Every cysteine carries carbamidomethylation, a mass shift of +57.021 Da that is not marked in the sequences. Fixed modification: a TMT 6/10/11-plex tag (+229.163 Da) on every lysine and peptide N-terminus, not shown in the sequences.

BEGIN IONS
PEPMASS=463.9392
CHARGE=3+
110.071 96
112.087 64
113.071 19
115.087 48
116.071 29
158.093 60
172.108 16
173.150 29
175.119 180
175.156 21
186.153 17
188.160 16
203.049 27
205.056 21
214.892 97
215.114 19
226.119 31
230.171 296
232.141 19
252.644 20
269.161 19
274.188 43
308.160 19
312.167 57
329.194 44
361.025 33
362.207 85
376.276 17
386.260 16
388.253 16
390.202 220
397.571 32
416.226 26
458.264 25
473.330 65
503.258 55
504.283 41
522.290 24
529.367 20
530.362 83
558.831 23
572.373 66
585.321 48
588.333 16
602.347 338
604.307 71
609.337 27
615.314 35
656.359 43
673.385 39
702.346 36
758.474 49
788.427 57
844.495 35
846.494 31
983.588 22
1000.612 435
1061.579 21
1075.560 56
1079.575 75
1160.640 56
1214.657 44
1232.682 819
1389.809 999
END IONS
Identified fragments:
175.119	y1+ +R
232.141	y2+ +G
388.253	y5++ +SVK
1000.612	y7+ +PQ
390.202	b1+ +C
615.314	b3+ +PQ
702.346	b4+ +S
158.093	y1-NH3+
215.114	y2-NH3+
572.373	y3-NH3+
758.474	y5-NH3+
983.588	y7-NH3+
362.207	a1+
458.264	precursor-NH3+++
1389.809	precursor+
112.087	R-NH3 immonium
230.171	intact tag
Proposed peptide: CPQSVKGR
Est. probability: 99%
PTMs: only the fixed ones
Chemical formula: C53[13C]8H106N16[15N]2O16S
Monoisotopic mass: 1388.7964 Da
Intensity explained: 48%
Species: Homo sapiens
Neutral mass: 1388.796 Da

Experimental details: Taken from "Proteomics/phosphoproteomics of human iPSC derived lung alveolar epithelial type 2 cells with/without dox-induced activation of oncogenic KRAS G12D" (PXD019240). The specimen is from Homo sapiens. The sample: strain: iPSC line with NKX2-1 GFP and SFTPC tdTomato reporters; material: iPSC-derived alveolar epithelial type 2 cells; genotype: doxycycline-inducible KRAS G12D in AAVS1; extract: whole proteome; tmt mix: doxycycline vs vehicle. Proteins were proteolysed with trypsin. Run on Q Exactive HF-X. Fragments with a clear isotope pattern were recalculated as singly charged ions.